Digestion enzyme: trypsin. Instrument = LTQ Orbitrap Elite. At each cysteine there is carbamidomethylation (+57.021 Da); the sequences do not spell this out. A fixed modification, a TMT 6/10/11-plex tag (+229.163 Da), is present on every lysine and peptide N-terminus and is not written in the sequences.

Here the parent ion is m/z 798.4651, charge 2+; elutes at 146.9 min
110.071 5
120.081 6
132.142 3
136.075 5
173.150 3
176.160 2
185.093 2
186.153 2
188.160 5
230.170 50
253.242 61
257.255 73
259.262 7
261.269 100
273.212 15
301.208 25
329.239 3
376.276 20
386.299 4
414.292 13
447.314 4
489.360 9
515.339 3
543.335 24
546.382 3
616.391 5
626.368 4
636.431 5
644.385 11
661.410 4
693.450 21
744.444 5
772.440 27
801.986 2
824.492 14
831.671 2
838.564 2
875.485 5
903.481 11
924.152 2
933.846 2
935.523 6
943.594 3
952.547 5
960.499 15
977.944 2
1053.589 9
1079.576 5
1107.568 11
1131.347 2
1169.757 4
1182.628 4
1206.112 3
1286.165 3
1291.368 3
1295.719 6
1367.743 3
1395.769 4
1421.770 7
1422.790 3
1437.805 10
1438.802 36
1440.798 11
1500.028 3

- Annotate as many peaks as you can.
  120.081: F immonium, 230.170: cleaved tag, 273.212: a1, 301.208: b1, 376.276: y1, 386.299: a2, 414.292: b2, 489.360: y2, 515.339: a3, 543.335: b3, 616.391: a4, 626.368: b4-H2O, 636.431: y3, 644.385: b4, 693.450: y4, 744.444: a5, 772.440: b5, 824.492: y5, 875.485: a6, 903.481: b6, 935.523: y6-NH3, 952.547: y6, 960.499: b7, 1053.589: y7, 1079.576: a8, 1107.568: b8, 1182.628: y8, 1295.719: y9

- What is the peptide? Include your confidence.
  ALETQMGFLK
Chance of being right: 0.99

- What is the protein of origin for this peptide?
  Golgi integral membrane protein 4 (MGAL_10B053528, A0A8B6G398), residues 189 to 198.

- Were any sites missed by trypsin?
  None were missed.

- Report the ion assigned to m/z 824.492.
  m/z 824.492 is identified as y5, representing the last 5 residues (MGFLK), charge 1+.

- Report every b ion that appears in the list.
  b1, b2, b3, b4, b5, b6, b7 and b8.